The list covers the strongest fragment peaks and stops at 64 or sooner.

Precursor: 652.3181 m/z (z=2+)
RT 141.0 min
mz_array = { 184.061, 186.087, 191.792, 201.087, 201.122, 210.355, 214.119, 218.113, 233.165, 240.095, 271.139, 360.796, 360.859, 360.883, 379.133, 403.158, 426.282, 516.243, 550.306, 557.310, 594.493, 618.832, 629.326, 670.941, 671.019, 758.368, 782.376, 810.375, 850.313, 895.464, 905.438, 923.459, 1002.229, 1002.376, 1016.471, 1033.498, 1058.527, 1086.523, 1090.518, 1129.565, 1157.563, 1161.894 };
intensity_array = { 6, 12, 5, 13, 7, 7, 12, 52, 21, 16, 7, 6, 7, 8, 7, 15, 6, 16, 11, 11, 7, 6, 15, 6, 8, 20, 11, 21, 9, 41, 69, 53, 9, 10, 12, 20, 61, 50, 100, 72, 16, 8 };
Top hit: GGVGQFEILYAQ with a sodium ion in place of a proton (+21.982 Da); the site is not settled (prob. 90%)
From protein: Bacteriochlorophyll a protein (fmoA, Q46393)
Measured neutral mass: 1302.622 Da
Peak identities:
* 1090.518 = y9
* 1129.565 = a11
* 905.438 = y7
* 1058.527 = a10
* 923.459 = b9
* 218.113 = y2
* 1086.523 = b10
* 895.464 = a9
* 810.375 = b8
* 758.368 = y6
* 1033.498 = y8
* 1157.563 = b11
* 201.087 = y2-NH3
* 186.087 = int. GQ
* 1016.471 = y8-NH3
* 214.119 = b3
* 782.376 = a8
* 271.139 = b4

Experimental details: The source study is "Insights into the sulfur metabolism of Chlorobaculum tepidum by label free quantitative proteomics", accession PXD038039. The sample material stems from Chlorobaculum tepidum TLS. Recorded for this sample: material: whole cell lysate; time: 40 hours post incubation. The protein sample was treated with trypsin for digestion. The spectra were recorded with HCD fragmentation.